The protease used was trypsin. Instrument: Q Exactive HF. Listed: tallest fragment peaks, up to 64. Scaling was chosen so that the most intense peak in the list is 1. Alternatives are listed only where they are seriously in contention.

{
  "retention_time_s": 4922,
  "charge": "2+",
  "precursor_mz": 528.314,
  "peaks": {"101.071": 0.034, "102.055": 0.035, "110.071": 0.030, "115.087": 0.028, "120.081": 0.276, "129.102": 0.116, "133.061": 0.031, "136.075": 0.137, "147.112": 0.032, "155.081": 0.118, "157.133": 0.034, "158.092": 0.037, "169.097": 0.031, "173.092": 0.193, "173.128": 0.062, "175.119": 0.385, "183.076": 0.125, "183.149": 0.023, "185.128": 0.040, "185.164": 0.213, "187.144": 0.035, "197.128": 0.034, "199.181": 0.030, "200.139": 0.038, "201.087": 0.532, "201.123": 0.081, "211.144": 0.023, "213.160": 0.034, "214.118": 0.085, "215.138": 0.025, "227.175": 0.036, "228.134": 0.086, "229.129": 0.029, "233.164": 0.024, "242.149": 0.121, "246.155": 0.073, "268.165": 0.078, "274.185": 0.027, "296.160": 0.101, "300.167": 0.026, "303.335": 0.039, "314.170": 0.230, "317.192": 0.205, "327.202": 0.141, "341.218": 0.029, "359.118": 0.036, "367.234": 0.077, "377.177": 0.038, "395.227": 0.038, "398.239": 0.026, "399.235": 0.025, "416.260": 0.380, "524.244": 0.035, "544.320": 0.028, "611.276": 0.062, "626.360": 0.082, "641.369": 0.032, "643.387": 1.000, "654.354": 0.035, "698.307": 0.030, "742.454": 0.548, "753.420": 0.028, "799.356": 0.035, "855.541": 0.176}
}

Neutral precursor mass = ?
(m/z − 1.00728) × 2 = 1054.613 Da.

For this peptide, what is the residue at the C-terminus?
Residue: arginine (R).

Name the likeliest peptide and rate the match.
{"EALVNIVAAR": "very high"}

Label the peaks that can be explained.
102.055 = a1, 157.133 = internal AL-CO, 158.092 = y1-NH3, 173.092 = a2, 175.119 = y1, 183.076 = b2-H2O, 185.128 = internal AL, 185.164 = internal LV-CO, 200.139 = internal NI-CO, 201.087 = b2, 213.160 = internal LV, 214.118 = internal VN, 228.134 = internal NI, 229.129 = y2-NH3, 242.149 = internal VAA, 246.155 = y2, 296.160 = b3-H2O, 300.167 = y3-NH3, 314.170 = b3, 317.192 = y3, 327.202 = internal LVN, 395.227 = b4-H2O, 398.239 = internal ALVN, 399.235 = y4-NH3, 416.260 = y4, 626.360 = y6-NH3, 643.387 = y6, 742.454 = y7, 855.541 = y8

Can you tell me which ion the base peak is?
m/z: 643.387 | Ion: y6 | Description: the last 6 residues (NIVAAR), charge 1+

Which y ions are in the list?
y1, y2, y3, y4, y6, y7 and y8.

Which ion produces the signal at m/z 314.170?
m/z 314.170 is b3: the first 3 residues (EAL), charge 1+.

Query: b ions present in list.
b2 and b3.